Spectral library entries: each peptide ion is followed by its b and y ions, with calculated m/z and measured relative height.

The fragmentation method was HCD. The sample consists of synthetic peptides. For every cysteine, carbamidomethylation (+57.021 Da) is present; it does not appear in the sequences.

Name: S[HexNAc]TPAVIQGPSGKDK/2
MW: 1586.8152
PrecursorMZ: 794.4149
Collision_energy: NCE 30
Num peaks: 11
262.140 30 y2
514.790 40 y10(2+)
598.835 999 y12(2+)
631.341 80 y6
649.359 20 y13(2+)
688.362 220 y7
816.421 110 y8
929.505 240 y9
1028.573 80 y10
1099.611 30 y11
1196.663 220 y12

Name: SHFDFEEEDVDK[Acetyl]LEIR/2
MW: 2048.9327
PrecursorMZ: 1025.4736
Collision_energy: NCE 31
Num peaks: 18
175.119 90 y1
225.098 999 b2
288.203 100 y2
372.167 320 b3
417.246 50 y3
487.194 220 b4
634.262 60 b5
700.435 320 y5
763.305 100 b6
815.462 60 y6
914.531 240 y7
1029.557 170 y8
1158.600 230 y9
1287.643 250 y10
1416.685 230 y11
1563.754 260 y12
1678.781 260 y13
1825.849 300 y14

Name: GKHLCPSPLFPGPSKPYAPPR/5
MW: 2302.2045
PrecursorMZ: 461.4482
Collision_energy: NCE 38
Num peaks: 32
175.119 300 y1
186.124 20 b2
272.172 50 y2
302.166 30 y5(2+)
323.183 20 b3
338.191 10 y9(3+)
347.179 70 b6(2+)
350.692 50 y6(2+)
369.224 200 y3
389.549 30 y11(3+)
390.695 120 b7(2+)
414.740 40 y7(2+)
436.267 40 b4
439.221 130 b8(2+)
440.262 140 y4
458.256 10 y8(2+)
495.763 30 b9(2+)
506.782 60 y9(2+)
535.293 100 y10(2+)
569.297 10 b10(2+)
583.819 90 y11(2+)
596.297 70 b5
603.325 110 y5
693.350 40 b6
700.378 999 y6
710.372 10 b20(3+)
780.382 60 b7
828.473 40 y7
915.505 70 y8
990.519 20 b9
1012.557 20 y9
1069.579 40 y10

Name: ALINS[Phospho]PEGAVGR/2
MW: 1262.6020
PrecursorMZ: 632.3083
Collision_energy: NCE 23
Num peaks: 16
175.119 90 y1
185.128 230 b2
232.140 250 y2
298.213 210 b3
331.209 90 y3
402.246 50 y4
412.255 60 b4
459.267 100 y5
483.706 250 y9(2+)
540.248 999 y10(2+)
596.790 90 y11(2+)
685.363 400 y7
852.361 200 y8
966.404 490 y9
1032.476 80 b10
1079.488 150 y10

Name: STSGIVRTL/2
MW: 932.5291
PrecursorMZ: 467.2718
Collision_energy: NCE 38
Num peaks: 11
132.102 30 y1
189.087 260 b2
233.150 50 y2
333.140 20 b4
373.232 10 y7(2+)
389.251 160 y3
488.319 629 y4
601.403 180 y5
658.425 509 y6
745.457 999 y7
846.504 20 y8

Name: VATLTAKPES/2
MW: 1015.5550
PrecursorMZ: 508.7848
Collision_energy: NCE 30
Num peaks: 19
106.050 70 y1
171.113 619 b2
235.092 10 y2
272.160 400 b3
316.666 20 y6(2+)
332.145 529 y3
373.208 50 y7(2+)
385.245 30 b4
423.732 30 y8(2+)
456.263 10 b9(2+)
460.240 200 y4
486.292 20 b5
531.277 290 y5
557.329 10 b6
632.325 999 y6
745.409 270 y7
846.457 350 y8
911.520 20 b9
917.494 120 y9

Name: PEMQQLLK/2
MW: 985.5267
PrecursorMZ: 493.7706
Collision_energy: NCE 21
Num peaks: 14
147.113 290 y1
227.103 669 b2
260.197 120 y2
358.143 100 b3
373.281 40 y3
380.723 20 y6(2+)
486.202 70 b4
501.340 80 y4
614.260 70 b5
629.398 160 y5
727.344 180 b6
760.439 999 y6
840.428 220 b7
889.481 450 y7

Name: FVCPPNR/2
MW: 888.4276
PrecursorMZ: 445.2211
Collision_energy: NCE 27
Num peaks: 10
175.119 60 y1
242.137 80 y4(2+)
247.144 220 b2
289.162 10 y2
322.153 360 y5(2+)
386.215 170 y3
407.175 110 b3
483.267 899 y4
643.298 999 y5
742.366 60 y6

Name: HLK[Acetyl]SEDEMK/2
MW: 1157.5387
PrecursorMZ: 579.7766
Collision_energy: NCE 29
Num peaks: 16
147.113 609 y1
251.150 809 b2
278.153 629 y2
376.682 70 b6(2+)
421.256 180 b3
508.288 40 b4
511.247 110 y8(2+)
522.223 110 y4
637.330 90 b5
651.265 20 y5
738.297 290 y6
752.357 519 b6
881.400 719 b7
908.403 999 y7
1012.440 300 b8
1021.487 490 y8

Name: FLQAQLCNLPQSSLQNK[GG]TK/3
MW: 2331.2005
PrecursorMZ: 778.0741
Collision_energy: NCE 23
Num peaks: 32
147.113 40 y1
248.160 70 y2
261.160 360 b2
389.218 390 b3
423.246 20 y6(2+)
460.255 180 b4
466.762 20 y7(2+)
490.298 60 y3
510.278 60 y8(2+)
588.314 190 b5
604.341 140 y4
622.833 999 y10(2+)
679.375 120 y11(2+)
701.398 170 b6
732.400 210 y5
736.397 70 y12(2+)
816.412 320 y13(2+)
845.484 110 y6
861.429 60 b7
872.954 290 y14(2+)
932.516 150 y7
936.983 190 y15(2+)
972.502 440 y16(2+)
975.472 150 b8
1019.548 230 y8
1036.531 270 y17(2+)
1088.556 270 b9
1093.555 30 b18(2+)
1147.607 60 y9
1244.659 519 y10
1357.743 20 y11
1471.786 10 y12

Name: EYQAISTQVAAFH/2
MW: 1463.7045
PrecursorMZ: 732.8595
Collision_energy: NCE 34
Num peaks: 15
156.077 999 y1
293.113 131 b2
303.145 639 y2
374.182 491 y3
421.172 508 b3
445.219 573 y4
487.259 164 y9(2+)
492.209 295 b4
544.288 213 y5
605.293 33 b5
672.346 65 y6
773.394 115 y7
860.426 426 y8
973.510 180 y9
1044.547 131 y10

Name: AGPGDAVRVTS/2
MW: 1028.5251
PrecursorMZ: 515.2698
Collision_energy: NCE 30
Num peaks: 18
106.050 20 y1
129.066 20 b2
207.098 40 y2
226.119 10 b3
283.140 50 b4
362.690 20 b8(2+)
398.167 30 b5
412.225 20 b9(2+)
451.241 999 y9(2+)
462.267 80 y4
462.749 30 b10(2+)
479.751 160 y10(2+)
561.336 100 y5
632.373 130 y6
747.400 120 y7
804.421 200 y8
823.442 30 b9
901.474 40 y9

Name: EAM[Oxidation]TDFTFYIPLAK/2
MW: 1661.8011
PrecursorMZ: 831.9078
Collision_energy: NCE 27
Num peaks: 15
147.113 30 y1
218.150 80 y2
331.234 30 y3
348.122 120 b3
428.287 999 y4
541.371 140 y5
564.197 50 b5
704.434 150 y6
731.868 50 y12(2+)
812.313 50 b7
851.503 210 y7
952.550 360 y8
1099.619 290 y9
1214.646 180 y10
1315.693 170 y11

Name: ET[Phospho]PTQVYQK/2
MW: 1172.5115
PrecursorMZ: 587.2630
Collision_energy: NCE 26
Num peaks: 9
147.113 340 y1
275.171 230 y2
311.064 350 b2
432.235 819 y7(2+)
438.235 649 y3
537.303 460 y4
665.362 240 y5
766.409 210 y6
863.462 999 y7